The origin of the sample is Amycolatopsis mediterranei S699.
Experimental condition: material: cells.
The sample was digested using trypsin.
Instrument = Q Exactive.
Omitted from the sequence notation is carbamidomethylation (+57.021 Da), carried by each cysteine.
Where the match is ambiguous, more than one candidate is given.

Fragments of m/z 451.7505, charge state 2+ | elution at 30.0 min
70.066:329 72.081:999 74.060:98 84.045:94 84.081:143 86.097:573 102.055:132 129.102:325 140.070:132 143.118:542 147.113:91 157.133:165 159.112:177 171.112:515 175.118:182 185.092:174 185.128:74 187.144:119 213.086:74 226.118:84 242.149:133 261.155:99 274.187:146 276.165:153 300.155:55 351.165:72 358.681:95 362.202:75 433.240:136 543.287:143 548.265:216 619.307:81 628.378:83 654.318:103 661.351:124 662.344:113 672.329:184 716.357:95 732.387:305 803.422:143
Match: VAALDATNK
How sure: 0.99
Next best: -
Modified residues: none | Monoisotopic mass: 901.4869 Da | Share of listed intensity explained: 64% | Bond coverage: 8 of 8 | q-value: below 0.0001 | Protein's organism: Amycolatopsis mediterranei | Observed mass: 901.486 Da | Residues the ladder does not order: none
Peak labels:
70.066 329 ?
72.081 999 immonium V
74.060 98 immonium T
84.045 94 ?
84.081 143 immonium K-NH3
86.097 573 immonium L/I
102.055 132 ?
129.102 325 y1-H2O
140.070 132 ?
143.118 542 a2
147.113 91 y1
157.133 165 internal AL-CO
159.112 177 ?
171.112 515 b2
175.118 182 ?
185.092 174 ?
185.128 74 internal AL
187.144 119 ?
213.086 74 ?
226.118 84 ?
242.149 133 b3
261.155 99 y2
274.187 146 ?
276.165 153 ?
300.155 55 internal ALD
351.165 72 ?
358.681 95 ?
362.202 75 y3
433.240 136 y4
543.287 143 ?
548.265 216 y5
619.307 81 ?
628.378 83 ?
654.318 103 ?
661.351 124 y6
662.344 113 ?
672.329 184 ?
716.357 95 ?
732.387 305 y7
803.422 143 y8